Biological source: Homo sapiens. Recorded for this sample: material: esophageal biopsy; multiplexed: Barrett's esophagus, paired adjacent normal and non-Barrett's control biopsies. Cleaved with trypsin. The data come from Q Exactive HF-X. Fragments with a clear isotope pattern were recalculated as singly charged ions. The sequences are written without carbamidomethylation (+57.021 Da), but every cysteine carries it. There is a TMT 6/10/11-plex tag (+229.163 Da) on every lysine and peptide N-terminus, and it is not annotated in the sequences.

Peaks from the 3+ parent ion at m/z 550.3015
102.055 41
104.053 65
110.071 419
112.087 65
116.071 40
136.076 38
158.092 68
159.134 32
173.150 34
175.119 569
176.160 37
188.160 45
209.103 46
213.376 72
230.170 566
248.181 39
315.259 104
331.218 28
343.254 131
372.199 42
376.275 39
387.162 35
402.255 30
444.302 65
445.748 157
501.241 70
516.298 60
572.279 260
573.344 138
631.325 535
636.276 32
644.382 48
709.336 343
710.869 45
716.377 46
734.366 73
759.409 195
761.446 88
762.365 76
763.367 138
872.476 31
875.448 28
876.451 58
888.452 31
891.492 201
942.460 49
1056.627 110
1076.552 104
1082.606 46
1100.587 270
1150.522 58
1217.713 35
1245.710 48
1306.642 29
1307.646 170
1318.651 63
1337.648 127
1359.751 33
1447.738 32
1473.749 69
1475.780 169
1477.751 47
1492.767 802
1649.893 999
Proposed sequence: ITEADEKNDR, probability 0.99
Elemental formula: C63[13C]8H119N17[15N]2O25
Error: -0.4 ppm
Intensity explained: 31%
Cleavages seen: 9 of 9
From protein: Large ribosomal subunit protein mL46 (MRPL46, Q9H2W6)
Stretches of unproven order: none
Peak annotations: 175.119 is y1+; 230.170 is tag ion; 759.409 is b5+; 445.748 is y5++; 573.344 is b3+; 343.254 is b1+; 315.259 is a1+; 1076.552 is y7+; 761.446 is y4+; 158.092 is y1-NH3+; 112.087 is Imm-R-NH3; 444.302 is b2+; 644.382 is b4+; 1245.710 is b7+; 716.377 is int(DEKN); 102.055 is Imm-E; 387.162 is y3-NH3+; 1217.713 is a7+; 1359.751 is b8+; 872.476 is y5-H2O+; 888.452 is b6+; 1306.642 is y9+